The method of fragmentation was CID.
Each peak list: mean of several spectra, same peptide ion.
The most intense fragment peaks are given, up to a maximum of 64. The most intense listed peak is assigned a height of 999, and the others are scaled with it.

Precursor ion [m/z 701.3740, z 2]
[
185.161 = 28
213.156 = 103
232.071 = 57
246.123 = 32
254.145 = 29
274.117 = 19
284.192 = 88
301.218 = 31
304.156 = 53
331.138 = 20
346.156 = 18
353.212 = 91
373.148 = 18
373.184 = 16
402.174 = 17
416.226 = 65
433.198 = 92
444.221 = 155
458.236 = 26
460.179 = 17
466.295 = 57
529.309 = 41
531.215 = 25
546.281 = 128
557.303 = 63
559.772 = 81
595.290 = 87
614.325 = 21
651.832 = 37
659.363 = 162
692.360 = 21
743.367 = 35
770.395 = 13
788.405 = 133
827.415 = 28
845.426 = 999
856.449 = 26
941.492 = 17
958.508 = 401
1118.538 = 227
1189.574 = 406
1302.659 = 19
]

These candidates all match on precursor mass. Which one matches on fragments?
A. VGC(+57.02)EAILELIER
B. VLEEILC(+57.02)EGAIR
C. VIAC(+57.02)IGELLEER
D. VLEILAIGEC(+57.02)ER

The answer is C. A count of matched b and y ions gives 5 for A, 5 for B, 20 for C and 6 for D.

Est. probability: 0.99
Fragment matches:
a2	185.161
b2	213.156
int. AC(+57.02)	232.071
int. C(+57.02)I-CO	246.123
int. C(+57.02)I	274.117
b3	284.192
y2	304.156
int. C(+57.02)IG	331.138
int. AC(+57.02)IG	402.174
a4	416.226
y3	433.198
b4	444.221
int. IAC(+57.02)I	458.236
int. C(+57.02)IGE	460.179
a5	529.309
y4	546.281
b5	557.303
y9^2+	559.772
y10^2+	595.290
b6	614.325
y11^2+	651.832
y5	659.363
parent-H2O^2+	692.360
b7	743.367
y6-H2O	770.395
y6	788.405
y7-H2O	827.415
y7	845.426
b8	856.449
y8	958.508
y9	1118.538
y10	1189.574
y11	1302.659